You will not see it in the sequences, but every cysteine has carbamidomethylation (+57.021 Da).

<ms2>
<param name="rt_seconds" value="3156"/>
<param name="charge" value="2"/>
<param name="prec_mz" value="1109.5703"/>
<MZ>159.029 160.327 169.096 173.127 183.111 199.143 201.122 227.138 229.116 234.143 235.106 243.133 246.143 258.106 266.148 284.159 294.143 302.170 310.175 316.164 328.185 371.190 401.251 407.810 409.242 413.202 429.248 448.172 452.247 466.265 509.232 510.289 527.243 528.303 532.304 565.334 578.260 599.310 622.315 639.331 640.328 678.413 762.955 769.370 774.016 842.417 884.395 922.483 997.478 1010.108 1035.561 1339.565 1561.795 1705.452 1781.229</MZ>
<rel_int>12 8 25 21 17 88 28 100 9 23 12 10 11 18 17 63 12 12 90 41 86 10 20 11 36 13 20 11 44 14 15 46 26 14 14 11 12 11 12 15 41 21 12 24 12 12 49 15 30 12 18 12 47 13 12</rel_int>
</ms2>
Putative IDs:
  (+26)-TVTVTEPTAQEIEDLIFASK [0.85]
  none of these [0.15]
Theoretical neutral mass: 2217.1416 Da | Intensity explained: 65% | Organism: Flavobacterium johnsoniae
Assignments:
- 173.127: int VT-CO
- 183.111: int VT-H2O
- 199.143: a2
- 201.122: int VT
- 227.138: b2
- 229.116: int DL
- 234.143: y2
- 243.133: int EI
- 258.106: int QE
- 284.159: int TVT-H2O
- 302.170: int TVT
- 310.175: b3-H2O
- 328.185: b3
- 371.190: int QEI
- 409.242: b4-H2O
- 452.247: y4
- 510.289: b5-H2O
- 527.243: int PTAQE
- 528.303: b5
- 565.334: y5
- 639.331: b6-H2O
- 640.328: int PTAQEI
- 678.413: y6
- 922.483: y8
- 1035.561: y9
- 1561.795: y14

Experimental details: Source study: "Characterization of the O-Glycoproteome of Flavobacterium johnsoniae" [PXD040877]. The sample was taken from Flavobacterium johnsoniae UW101. Sample details: strain: UW101; material: soluble fraction; extract: SDS-PAGE gel bands, trypsin digest. Protease for the digest: trypsin. Note that the instrument was Orbitrap Fusion Lumos.